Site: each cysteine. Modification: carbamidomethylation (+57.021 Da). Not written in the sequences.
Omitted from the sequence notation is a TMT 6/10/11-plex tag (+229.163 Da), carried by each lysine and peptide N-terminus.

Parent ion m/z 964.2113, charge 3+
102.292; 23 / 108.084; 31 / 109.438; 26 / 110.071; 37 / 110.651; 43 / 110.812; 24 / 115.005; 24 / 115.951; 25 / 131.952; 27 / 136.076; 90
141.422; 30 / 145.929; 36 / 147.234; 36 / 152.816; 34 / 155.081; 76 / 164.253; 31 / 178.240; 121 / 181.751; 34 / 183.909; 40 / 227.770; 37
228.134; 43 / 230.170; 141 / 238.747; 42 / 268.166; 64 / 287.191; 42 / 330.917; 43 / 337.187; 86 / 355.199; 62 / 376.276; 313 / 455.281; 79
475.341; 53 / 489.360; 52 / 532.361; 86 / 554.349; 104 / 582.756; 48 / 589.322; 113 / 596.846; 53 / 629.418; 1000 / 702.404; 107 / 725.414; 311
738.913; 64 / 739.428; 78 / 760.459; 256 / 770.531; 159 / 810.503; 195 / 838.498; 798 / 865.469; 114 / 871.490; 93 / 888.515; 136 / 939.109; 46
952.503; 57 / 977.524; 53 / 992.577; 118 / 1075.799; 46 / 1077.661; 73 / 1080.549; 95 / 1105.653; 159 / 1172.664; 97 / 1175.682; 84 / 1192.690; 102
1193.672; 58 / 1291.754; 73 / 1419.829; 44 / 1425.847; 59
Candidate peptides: {"GPAVGGGLPGISVQGLEGNLQMPGVK": "99%"}
Chemical formula: C122[13C]8H218N32[15N]2O37S | Calculated mass: 2889.6152 Da | Explained intensity: 67% | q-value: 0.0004 | Protein match: AHNAK nucleoprotein (AHNAK, A0ABI8ARF9) | Protein positions: 5394-5419 | Order not shown by the fragments: P2-A3, P9-G10, Q14-E17, G18-L20
Ions assigned: 155.08 [int PG], 228.13 [int VQ], 230.17 [cleaved tag], 268.17 [int PAV], 287.19 [b(1)+], 355.20 [int PGIS], 376.28 [y(1)+], 455.28 [b(3)+], 475.34 [y(2)+], 532.36 [y(3)+], 554.35 [b(4)+], 629.42 [y(4)+], 725.41 [b(7)+], 760.46 [y(5)+], 810.50 [a(8)+], 838.50 [b(8)+], 871.49 [y(6)-NH3+], 888.52 [y(6)+], 992.58 [b(10)+], 1077.66 [a(11)+], 1105.65 [b(11)+], 1172.66 [y(9)+], 1192.69 [b(12)+], 1291.75 [b(13)+]

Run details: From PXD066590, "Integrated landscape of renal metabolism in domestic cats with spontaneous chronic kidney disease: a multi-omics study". The sample under study is from Felis catus. The protein sample was treated with trypsin for digestion. The spectra were recorded on Orbitrap Fusion Lumos.